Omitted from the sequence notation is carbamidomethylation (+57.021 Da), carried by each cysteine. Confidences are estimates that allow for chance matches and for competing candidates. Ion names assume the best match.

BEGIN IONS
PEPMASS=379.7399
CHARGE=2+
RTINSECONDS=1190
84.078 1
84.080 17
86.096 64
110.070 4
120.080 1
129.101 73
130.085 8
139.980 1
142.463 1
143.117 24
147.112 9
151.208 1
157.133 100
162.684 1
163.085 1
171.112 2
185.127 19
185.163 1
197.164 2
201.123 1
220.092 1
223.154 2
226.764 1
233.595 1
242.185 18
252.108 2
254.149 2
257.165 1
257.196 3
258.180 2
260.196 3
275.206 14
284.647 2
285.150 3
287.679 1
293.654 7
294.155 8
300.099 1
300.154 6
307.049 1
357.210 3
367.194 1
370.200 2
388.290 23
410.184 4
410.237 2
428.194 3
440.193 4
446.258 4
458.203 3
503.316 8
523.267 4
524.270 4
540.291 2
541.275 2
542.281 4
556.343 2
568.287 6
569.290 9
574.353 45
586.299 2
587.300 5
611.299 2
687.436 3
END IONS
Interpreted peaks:
y1 147.112
y2 260.196
y3 388.290
y4 503.316
y5 574.353
y5 2+ 287.679
y6 687.436
b2 185.127
y1-H2O 129.101
y1-NH3 130.085
y2-H2O 242.185
y5-H2O 556.343
a2 157.133
int. LAD 300.154
int. DKI 357.210
K-NH3 immonium 84.080
L/I immonium 86.096
Ranked matches:
* ALADKIK, probability 0.50
* ALADKLK, probability 0.50

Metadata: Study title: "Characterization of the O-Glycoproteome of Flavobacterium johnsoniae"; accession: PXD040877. The sample analysed here came from Flavobacterium johnsoniae UW101. Sample details: strain: UW101; material: soluble fraction; extract: SDS-PAGE gel bands, trypsin digest. Cleaved with trypsin. The experiment used Orbitrap Fusion Lumos as its mass spectrometer.